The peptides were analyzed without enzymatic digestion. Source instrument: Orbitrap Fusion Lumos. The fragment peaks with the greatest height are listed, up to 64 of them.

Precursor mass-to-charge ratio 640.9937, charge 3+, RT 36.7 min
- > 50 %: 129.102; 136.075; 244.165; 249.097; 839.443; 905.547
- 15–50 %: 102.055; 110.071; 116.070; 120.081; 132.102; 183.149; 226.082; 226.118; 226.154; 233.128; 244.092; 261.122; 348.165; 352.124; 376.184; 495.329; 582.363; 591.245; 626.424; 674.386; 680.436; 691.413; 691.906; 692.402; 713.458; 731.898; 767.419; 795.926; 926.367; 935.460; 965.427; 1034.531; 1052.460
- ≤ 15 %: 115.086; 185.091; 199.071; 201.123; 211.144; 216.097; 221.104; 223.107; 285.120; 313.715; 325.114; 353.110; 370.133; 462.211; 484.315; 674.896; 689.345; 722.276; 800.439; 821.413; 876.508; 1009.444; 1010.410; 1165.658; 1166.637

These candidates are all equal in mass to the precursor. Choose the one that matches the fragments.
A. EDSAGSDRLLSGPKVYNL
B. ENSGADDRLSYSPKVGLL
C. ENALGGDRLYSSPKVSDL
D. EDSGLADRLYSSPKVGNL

Option B, ENSGADDRLSYSPKVGLL. Matched ions (b and y): 1 for A, 11 for B, 3 for C and 1 for D.

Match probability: 0.99
Interpreted peaks: a1 102.055, y1 132.102, immonium Y 136.075, a2 216.097, b2-H2O 226.082, b2 244.092, y6²⁺ 313.715, b4-H2O 370.133, internal PKVGL 495.329, y6 626.424, y12²⁺ 674.386, y7 713.458, y13²⁺ 731.898, y14²⁺ 767.419, y15²⁺ 795.926, y16²⁺ 839.443, y8 876.508